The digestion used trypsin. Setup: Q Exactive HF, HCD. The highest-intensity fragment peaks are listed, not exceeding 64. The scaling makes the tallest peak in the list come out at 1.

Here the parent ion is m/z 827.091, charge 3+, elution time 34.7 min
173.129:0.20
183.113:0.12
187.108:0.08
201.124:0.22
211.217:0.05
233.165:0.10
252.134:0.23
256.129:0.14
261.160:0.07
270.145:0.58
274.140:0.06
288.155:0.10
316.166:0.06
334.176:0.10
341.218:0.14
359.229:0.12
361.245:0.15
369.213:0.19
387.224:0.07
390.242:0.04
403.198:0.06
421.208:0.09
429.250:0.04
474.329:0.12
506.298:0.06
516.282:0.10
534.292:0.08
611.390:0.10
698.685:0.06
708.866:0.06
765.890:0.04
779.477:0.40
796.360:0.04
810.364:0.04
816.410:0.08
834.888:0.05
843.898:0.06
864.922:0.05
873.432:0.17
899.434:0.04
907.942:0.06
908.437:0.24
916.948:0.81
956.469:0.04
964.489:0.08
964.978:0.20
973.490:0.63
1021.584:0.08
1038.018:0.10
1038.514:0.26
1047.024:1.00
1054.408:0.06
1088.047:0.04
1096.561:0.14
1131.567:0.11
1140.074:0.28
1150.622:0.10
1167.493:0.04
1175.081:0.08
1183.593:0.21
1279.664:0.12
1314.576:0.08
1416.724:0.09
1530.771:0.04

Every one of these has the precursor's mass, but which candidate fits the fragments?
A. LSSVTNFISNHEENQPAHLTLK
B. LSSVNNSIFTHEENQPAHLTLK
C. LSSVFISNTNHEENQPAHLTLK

Candidate C: LSSVFISNTNHEENQPAHLTLK.

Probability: 0.99
Peaks accounted for:
mz,ion
361.245,y3
474.329,y4
611.390,y5
779.477,y7
390.242,y7++
1021.584,y9
1150.622,y10
1279.664,y11
1416.724,y12
708.866,y12++
1530.771,y13
765.890,y13++
816.410,y14++
873.432,y15++
916.948,y16++
973.490,y17++
1047.024,y18++
1096.561,y19++
1140.074,y20++
1183.593,y21++
201.124,b2
288.155,b3
387.224,b4
534.292,b5
864.922,y15-NH3++
907.942,y16-H2O++
908.437,y16-NH3++
964.489,y17-H2O++
964.978,y17-NH3++
1038.018,y18-H2O++
1038.514,y18-NH3++
1088.047,y19-NH3++
1131.567,y20-NH3++
1175.081,y21-NH3++
183.113,b2-H2O
270.145,b3-H2O
369.213,b4-H2O
516.282,b5-H2O
173.129,a2
359.229,a4
506.298,a5
187.108,SV internal
233.165,FI-CO internal
256.129,SSV-H2O internal
261.160,FI internal
274.140,SSV internal
316.166,SVF-H2O internal
334.176,SVF internal
421.208,SSVF internal